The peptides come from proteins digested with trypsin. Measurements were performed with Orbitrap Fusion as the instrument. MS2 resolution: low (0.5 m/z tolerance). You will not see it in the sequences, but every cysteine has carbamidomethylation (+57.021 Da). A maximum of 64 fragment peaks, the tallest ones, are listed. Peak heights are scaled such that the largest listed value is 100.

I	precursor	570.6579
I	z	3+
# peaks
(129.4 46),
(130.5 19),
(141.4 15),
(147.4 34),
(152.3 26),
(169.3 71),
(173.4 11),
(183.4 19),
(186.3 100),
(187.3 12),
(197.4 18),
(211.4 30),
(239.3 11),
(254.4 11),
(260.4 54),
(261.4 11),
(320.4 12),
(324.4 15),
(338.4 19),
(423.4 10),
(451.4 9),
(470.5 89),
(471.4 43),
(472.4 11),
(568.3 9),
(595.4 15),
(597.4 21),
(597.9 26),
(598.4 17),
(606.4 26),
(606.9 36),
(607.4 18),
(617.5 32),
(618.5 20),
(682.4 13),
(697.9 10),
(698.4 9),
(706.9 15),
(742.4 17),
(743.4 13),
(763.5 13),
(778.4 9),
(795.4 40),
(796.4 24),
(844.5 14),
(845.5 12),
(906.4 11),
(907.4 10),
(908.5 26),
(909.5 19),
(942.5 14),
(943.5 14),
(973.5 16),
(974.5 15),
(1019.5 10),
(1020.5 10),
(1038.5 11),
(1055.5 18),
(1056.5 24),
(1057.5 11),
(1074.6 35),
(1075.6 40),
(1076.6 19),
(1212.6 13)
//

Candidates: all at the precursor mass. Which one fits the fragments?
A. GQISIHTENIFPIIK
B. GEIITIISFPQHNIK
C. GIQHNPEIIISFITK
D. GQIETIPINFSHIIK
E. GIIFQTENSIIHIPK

A, which is GQISIHTENIFPIIK. Totals of matched b and y ions: 10 for A, 7 for B, 4 for C, 6 for D and 2 for E.

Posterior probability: 99%
Ion assignments: 147.4 -> y1+; 186.3 -> b2+; 260.4 -> y2+; 470.5 -> y4+; 606.4 -> y10++; 617.5 -> y5+; 844.5 -> y7+; 973.5 -> y8+; 1074.6 -> y9+